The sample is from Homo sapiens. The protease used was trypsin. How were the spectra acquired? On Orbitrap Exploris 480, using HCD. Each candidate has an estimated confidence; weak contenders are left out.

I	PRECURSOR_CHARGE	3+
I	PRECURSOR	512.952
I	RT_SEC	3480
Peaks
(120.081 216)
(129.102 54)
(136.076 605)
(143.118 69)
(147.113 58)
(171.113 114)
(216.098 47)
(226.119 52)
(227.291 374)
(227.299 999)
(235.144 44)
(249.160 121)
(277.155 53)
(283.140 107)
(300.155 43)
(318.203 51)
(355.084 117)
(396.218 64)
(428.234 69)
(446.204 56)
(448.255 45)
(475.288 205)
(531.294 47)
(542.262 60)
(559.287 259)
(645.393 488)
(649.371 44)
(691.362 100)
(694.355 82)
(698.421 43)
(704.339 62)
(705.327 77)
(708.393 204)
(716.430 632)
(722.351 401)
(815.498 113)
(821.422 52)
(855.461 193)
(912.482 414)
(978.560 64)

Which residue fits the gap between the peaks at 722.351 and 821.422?
Between the peaks lies a gap of 99.071, matching valine (V), for which the residue mass is 99.068.

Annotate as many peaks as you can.
y1 (147.11); y4 (475.29); y6 (645.39); y7 (716.43); y8 (815.50); y9 (978.56); b2 (277.16); b5 (559.29); b6 (722.35); b7 (821.42); y1-H2O (129.10); y7-H2O (698.42); b5-NH3 (542.26); b6-H2O (704.34); b6-NH3 (705.33); a2 (249.16); a5 (531.29); a6 (694.36); internal-LG-CO (143.12); internal-LG (171.11); internal-TN (216.10); internal-PQ (226.12); internal-GPQ (283.14); internal-GPQY (446.20); Y immonium (136.08)

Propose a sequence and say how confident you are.
* YLGPQYVAGITNLK, secure, 99%

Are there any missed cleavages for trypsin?
No missed cleavages.

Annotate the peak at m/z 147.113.
It is y1 at m/z 147.113: the last residue (K), charge 1+.